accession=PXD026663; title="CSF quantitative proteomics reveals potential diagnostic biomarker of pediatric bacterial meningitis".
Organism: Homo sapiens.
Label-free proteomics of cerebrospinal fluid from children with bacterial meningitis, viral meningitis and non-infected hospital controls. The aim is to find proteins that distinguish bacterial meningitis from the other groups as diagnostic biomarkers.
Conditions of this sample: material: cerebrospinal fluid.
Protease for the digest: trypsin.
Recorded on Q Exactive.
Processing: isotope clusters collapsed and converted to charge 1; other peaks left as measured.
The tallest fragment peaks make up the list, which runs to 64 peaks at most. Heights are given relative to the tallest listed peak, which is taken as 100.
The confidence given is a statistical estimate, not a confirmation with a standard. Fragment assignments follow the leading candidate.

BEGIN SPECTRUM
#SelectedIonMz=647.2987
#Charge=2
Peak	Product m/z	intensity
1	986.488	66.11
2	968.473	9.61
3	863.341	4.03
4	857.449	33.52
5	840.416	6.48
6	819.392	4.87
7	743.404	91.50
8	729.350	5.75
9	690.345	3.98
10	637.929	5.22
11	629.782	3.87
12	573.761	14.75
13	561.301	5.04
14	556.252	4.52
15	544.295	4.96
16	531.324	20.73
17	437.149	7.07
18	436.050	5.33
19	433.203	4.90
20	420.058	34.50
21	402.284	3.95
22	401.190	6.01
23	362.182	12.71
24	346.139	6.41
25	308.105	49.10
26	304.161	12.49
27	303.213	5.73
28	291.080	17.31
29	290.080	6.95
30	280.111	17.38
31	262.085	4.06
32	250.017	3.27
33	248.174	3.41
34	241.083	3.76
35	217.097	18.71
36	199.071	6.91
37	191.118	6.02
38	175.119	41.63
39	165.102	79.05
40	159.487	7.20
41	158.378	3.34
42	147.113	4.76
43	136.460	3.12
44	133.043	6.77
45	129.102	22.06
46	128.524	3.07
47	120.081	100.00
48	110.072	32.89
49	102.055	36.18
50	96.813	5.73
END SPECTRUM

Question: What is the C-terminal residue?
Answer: Arginine, written R.

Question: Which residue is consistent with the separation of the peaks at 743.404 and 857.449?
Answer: The difference is 114.045, which corresponds to asparagine (N), residue mass 114.043.

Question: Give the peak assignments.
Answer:
m/z 175.119: y1 +R
m/z 303.213: y2 +K
m/z 402.284: y3 +V
m/z 531.324: y4 +E
m/z 743.404: y6 +PD
m/z 857.449: y7 +N
m/z 986.488: y8 +E
m/z 573.761: y9++ +C(+57.02)
m/z 308.105: b2 +FC(+57.02)
m/z 437.149: b3 +E
m/z 840.416: y7-NH3
m/z 968.473: y8-H2O
m/z 280.111: a2
m/z 262.085: internal-C(+57.02)E-CO
m/z 290.080: internal-C(+57.02)E
m/z 102.055: imm E
m/z 120.081: imm F
m/z 133.043: imm C(cam)

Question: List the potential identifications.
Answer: FC(+57.02)ENPDEVKR, probability 0.99

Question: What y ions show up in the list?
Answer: y1, y2, y3, y4, y6, y7, y8 and y9.